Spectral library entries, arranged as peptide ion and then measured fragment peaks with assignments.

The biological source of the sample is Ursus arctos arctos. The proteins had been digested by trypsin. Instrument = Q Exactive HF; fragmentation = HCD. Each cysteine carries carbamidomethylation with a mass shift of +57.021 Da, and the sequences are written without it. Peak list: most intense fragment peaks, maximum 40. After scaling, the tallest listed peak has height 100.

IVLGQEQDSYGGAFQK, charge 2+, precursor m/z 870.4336
120.081 / 9 immonium F; 129.102 / 8 y1-H2O; 130.086 / 6 y1-NH3; 147.113 / 11 y1; 171.113 / 9 int(LG); 185.165 / 95 a2
186.087 / 16 int(GQ); 188.139 / 9; 213.160 / 100 b2; 257.160 / 9 y2-H2O; 258.108 / 10 int(QE); 258.144 / 14 y2-NH3
275.171 / 13 y2; 276.134 / 9 int(FQ); 299.171 / 26 int(LGQ); 315.129 / 11 int(GQE); 326.243 / 7 b3; 383.266 / 6 b4
398.239 / 6 int(VLGQ); 422.239 / 25 y3; 428.213 / 11 int(LGQE); 493.277 / 10 y4; 550.298 / 18 y5; 607.320 / 60 y6
662.244 / 6; 670.301 / 9 y12-H2O++; 770.381 / 26 y7; 857.415 / 51 y8; 955.401 / 5; 972.441 / 47 y9
1082.496 / 7 y10-H2O; 1083.474 / 27 y10-NH3; 1100.498 / 35 y10; 1211.530 / 11 y11-H2O; 1229.544 / 46 y11; 1340.578 / 12 y12-NH3
1357.598 / 8 y12; 1397.597 / 10 y13-NH3; 1414.622 / 57 y13; 1527.709 / 28 y14
Match confidence: near certain